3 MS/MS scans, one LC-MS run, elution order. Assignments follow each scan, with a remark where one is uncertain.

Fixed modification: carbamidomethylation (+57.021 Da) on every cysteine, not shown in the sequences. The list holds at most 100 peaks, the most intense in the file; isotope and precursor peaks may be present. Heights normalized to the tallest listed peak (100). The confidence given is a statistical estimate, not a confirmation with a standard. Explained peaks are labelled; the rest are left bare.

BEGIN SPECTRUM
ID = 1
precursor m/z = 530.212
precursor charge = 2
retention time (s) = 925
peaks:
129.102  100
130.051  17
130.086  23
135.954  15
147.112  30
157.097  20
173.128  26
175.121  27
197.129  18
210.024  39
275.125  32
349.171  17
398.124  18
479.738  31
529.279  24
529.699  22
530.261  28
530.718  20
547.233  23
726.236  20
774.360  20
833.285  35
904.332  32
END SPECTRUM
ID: unidentified
Neutral mass: 1058.409 Da

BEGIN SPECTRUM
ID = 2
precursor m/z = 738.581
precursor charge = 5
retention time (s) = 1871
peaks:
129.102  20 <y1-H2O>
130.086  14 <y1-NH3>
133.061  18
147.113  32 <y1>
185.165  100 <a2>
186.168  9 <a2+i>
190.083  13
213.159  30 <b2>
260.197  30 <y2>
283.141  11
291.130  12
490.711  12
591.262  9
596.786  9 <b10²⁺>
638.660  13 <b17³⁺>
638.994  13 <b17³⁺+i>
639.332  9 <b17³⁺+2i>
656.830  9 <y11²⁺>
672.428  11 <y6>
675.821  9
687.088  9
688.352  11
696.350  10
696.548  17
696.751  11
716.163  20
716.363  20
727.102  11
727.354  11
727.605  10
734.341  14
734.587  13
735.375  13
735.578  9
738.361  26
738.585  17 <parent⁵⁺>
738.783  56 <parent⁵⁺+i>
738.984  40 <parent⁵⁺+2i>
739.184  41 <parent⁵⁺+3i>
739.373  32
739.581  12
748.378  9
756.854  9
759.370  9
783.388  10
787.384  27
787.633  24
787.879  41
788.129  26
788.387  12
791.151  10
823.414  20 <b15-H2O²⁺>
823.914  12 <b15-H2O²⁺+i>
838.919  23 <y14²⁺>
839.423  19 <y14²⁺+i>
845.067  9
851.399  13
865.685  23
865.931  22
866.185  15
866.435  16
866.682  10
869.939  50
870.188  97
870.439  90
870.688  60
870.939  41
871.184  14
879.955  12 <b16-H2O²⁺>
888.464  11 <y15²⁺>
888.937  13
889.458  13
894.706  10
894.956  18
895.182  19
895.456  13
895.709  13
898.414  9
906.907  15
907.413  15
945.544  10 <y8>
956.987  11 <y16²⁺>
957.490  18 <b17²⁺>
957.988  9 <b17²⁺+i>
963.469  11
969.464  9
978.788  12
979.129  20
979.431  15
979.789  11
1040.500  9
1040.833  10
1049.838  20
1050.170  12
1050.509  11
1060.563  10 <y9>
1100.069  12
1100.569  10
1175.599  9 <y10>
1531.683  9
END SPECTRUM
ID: IVSTQHHHHDLSVATLHVHINHDDCLEIAVLK (confidence 0.99)
Modified residues: only the fixed ones
Monoisotopic mass: 3687.8692 Da
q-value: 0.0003
Species: Escherichia coli
Neutral mass: 3687.869 Da
Residues whose order the peaks leave open: I1-V2, S3-D10, L11-L16, H19-N21, C25-L26, E27-V30

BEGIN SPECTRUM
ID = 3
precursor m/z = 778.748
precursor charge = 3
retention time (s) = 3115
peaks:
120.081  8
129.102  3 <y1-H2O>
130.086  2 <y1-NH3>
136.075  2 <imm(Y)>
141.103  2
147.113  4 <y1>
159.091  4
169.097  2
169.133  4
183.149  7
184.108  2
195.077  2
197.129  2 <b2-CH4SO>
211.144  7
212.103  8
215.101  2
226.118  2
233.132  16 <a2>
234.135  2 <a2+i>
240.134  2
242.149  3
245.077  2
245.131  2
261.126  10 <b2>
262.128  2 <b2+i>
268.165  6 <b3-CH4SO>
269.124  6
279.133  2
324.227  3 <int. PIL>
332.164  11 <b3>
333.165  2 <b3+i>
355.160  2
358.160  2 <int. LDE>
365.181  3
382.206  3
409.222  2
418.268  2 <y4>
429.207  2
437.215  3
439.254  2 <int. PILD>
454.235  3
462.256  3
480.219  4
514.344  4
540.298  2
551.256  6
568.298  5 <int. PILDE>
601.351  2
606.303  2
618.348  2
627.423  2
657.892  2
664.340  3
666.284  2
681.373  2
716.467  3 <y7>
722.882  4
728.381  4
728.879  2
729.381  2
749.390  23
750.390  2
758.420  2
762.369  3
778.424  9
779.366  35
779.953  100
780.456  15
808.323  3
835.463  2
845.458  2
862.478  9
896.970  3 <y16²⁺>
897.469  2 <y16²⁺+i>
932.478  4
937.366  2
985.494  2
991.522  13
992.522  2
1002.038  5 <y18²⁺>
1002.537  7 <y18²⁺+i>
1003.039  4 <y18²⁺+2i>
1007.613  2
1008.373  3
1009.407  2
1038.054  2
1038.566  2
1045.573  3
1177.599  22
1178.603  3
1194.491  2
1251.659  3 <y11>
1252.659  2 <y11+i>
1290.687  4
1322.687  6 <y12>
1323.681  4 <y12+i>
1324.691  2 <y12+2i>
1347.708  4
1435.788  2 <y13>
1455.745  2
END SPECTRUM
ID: M(ox)IAPILDEIADEYQGKLTVAK (confidence 0.99)
Modified residues: oxidation on M1
Monoisotopic mass: 2333.2189 Da
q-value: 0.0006
Species: Escherichia coli
Neutral mass: 2333.222 Da
Residues whose order the peaks leave open: M1-I2, P4-I5, L6-E8, D11-Q14, G15-L17, T18-A20

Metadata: Species listed for the study: Escherichia coli and Saccharomyces cerevisiae. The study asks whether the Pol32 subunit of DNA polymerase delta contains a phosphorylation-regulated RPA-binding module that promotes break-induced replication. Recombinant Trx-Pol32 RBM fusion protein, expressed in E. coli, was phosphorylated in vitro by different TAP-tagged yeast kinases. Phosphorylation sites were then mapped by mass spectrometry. Sample details: material: recombinant Trx-Pol32 RBM (aa 248-264) fusion protein expressed in E. coli; treatment: in vitro kinase reaction with TAP-tagged Cdc7. For digestion, trypsin was used. Tandem mass spectra were obtained on Orbitrap Exploris 480 by means of HCD fragmentation.